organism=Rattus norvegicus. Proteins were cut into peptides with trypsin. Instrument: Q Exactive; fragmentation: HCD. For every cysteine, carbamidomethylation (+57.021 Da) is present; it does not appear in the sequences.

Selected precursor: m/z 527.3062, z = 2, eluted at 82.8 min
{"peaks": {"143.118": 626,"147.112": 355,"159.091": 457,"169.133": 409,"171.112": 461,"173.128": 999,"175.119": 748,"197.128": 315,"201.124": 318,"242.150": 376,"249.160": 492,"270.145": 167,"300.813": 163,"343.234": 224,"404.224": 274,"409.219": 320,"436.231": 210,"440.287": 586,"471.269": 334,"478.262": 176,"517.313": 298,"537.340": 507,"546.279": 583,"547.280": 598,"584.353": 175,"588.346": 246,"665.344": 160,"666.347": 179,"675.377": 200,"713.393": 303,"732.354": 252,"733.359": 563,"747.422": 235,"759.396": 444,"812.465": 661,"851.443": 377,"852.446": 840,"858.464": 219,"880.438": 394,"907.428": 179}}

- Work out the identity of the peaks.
  m/z 175.119: y1
m/z 471.269: y5
m/z 584.353: y6
m/z 713.393: y7
m/z 812.465: y8
m/z 242.150: b2

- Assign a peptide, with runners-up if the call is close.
  LQVELPAGAR
Probability: 99%

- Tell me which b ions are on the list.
  b2.

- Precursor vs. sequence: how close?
  theoretical_mz=527.3062; error=0.0 ppm.